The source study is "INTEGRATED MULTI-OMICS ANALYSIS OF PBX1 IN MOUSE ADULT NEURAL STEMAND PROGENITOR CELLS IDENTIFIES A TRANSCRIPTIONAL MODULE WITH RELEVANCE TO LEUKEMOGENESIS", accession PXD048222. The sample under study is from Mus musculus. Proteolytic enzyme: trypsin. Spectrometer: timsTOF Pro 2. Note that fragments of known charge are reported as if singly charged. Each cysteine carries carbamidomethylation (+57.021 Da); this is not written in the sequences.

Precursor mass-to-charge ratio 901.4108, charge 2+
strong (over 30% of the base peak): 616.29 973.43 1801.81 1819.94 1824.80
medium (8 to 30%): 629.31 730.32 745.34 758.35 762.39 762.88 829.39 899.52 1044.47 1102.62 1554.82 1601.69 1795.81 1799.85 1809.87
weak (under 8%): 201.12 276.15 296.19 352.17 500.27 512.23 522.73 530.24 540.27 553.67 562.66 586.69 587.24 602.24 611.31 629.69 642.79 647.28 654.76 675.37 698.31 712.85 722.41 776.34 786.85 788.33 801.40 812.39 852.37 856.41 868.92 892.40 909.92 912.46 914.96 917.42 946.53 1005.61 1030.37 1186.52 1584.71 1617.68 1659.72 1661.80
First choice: VTLADEEAPMEPENEK
ID confidence: 0.99
PTMs: none
Molecular formula: C75H120N18O31S
Theoretical neutral mass: 1800.8088 Da
Mass error: -1.0 ppm
Explained intensity: 46%
Bond coverage: 8 of 15
Stretches of unproven order: V1-T2, L3-D5, P9-M10, P12-N14, E15-K16
Assignments:
| m/z | ion |
|---|---|
| 201.12 | b2 |
| 276.15 | y2 |
| 296.19 | b3-H2O |
| 500.27 | b5 |
| 522.73 | y9 2+ |
| 611.31 | b6-H2O |
| 616.29 | y5 |
| 629.31 | b6 |
| 745.34 | y6 |
| 758.35 | b7 |
| 801.40 | a8 |
| 829.39 | b8 |
| 892.40 | parent-H2O 2+ |
| 973.43 | y8 |
| 1044.47 | y9 |
| 1186.52 | b11 |
| 1601.69 | y14 |
| 1801.81 | parent |